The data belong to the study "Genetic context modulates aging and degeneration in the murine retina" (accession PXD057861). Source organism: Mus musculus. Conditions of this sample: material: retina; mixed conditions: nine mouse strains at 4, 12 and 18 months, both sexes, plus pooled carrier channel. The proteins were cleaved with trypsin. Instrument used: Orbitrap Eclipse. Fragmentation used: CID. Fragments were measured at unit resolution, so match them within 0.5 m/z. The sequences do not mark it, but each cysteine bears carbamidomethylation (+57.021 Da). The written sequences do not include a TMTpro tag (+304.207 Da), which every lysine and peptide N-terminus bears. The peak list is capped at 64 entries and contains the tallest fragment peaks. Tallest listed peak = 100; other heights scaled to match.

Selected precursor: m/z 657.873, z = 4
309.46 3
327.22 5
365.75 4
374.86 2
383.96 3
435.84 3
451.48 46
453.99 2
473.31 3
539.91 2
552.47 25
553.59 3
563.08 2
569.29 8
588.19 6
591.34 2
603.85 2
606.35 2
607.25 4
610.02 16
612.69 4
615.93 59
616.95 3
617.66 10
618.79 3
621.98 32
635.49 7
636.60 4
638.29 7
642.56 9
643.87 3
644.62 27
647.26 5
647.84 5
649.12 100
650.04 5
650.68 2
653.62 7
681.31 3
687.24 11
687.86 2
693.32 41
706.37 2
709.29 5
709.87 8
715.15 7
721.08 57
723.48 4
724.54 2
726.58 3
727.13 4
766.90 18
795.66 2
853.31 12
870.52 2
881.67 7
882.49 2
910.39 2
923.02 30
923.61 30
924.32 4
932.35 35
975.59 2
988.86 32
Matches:
  AFSLFDKDGDGTITTK - 99%
Chemical formula: C100[13C]21H193N21[15N]6O36
Theoretical neutral mass: 2627.4628 Da
Explained intensity: 30%
Specificity: one end was not made by the enzyme
Marked peaks:
309.46 3 ?
327.22 5 ?
365.75 4 ?
374.86 2 ?
383.96 3 ?
435.84 3 ?
451.48 46 y1
453.99 2 ?
473.31 3 ?
539.91 2 ?
552.47 25 y2
553.59 3 y2 isotope
563.08 2 ?
569.29 8 ?
588.19 6 ?
591.34 2 ?
603.85 2 ?
606.35 2 ?
607.25 4 ?
610.02 16 ?
612.69 4 ?
615.93 59 ?
616.95 3 ?
617.66 10 ?
618.79 3 ?
621.98 32 ?
635.49 7 y3-H2O
636.60 4 ?
638.29 7 ?
642.56 9 ?
643.87 3 ?
644.62 27 ?
647.26 5 ?
647.84 5 ?
649.12 100 ?
650.04 5 ?
650.68 2 ?
653.62 7 ?
681.31 3 ?
687.24 11 ?
687.86 2 ?
693.32 41 ?
706.37 2 ?
709.29 5 ?
709.87 8 b7 2+
715.15 7 ?
721.08 57 ?
723.48 4 b4
724.54 2 b4 isotope
726.58 3 ?
727.13 4 ?
766.90 18 b8 2+ or y4
795.66 2 ?
853.31 12 b10 2+
870.52 2 ?
881.67 7 b11 2+
882.49 2 ?
910.39 2 ?
923.02 30 b12-H2O 2+
923.61 30 ?
924.32 4 ?
932.35 35 b12 2+
975.59 2 ?
988.86 32 b13 2+